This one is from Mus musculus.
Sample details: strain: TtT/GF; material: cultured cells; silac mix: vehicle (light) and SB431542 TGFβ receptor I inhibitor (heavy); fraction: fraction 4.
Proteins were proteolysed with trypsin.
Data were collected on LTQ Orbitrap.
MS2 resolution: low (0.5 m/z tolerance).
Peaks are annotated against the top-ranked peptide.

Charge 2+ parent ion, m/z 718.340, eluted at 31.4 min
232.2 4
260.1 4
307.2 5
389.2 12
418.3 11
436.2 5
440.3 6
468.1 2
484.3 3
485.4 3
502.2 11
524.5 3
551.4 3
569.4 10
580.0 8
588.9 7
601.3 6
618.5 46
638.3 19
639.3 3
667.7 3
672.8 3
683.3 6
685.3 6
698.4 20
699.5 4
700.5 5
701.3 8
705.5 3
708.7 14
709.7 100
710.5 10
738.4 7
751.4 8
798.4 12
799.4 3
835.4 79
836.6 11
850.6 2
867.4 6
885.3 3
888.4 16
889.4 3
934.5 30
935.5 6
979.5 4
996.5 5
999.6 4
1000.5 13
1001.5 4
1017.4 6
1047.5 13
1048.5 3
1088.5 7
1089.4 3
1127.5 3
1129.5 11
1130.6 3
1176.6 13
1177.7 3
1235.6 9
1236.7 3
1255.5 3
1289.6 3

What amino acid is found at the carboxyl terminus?
That is arginine (R).

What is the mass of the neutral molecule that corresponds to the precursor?
Multiplying (m/z − 1.00728) by 2 gives a neutral mass of 1434.665 Da.

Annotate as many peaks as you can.
440.3 → y3
569.4 → y4
698.4 → y5
835.4 → y6
418.3 → y6^2+
934.5 → y7
1047.5 → y8
524.5 → y8^2+
1176.6 → y9
588.9 → y9^2+
638.3 → y10^2+
260.1 → b2
389.2 → b3
502.2 → b4
601.3 → b5
738.4 → b6
867.4 → b7
996.5 → b8
1127.5 → b9
1255.5 → b10
551.4 → y4-18
580.0 → y9-18^2+
484.3 → b4-18
232.2 → a2
709.7 → parent-18^2+
699.5 → y5 13C
836.6 → y6 13C
935.5 → y7 13C
1048.5 → y8 13C
1177.7 → y9 13C

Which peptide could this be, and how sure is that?
C(cam)VELVHEEMQR(+6)
How sure: 0.99

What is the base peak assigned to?
It is parent-18^2+ at m/z 709.7: the whole peptide after loss of water.

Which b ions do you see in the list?
b2, b3, b4, b5, b6, b7, b8, b9 and b10.

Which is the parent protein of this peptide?
Dynamin-1-like protein (Dnm1l, Q8K1M6), residues 431 to 441.

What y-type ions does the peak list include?
y3, y4, y5, y6, y7, y8, y9 and y10.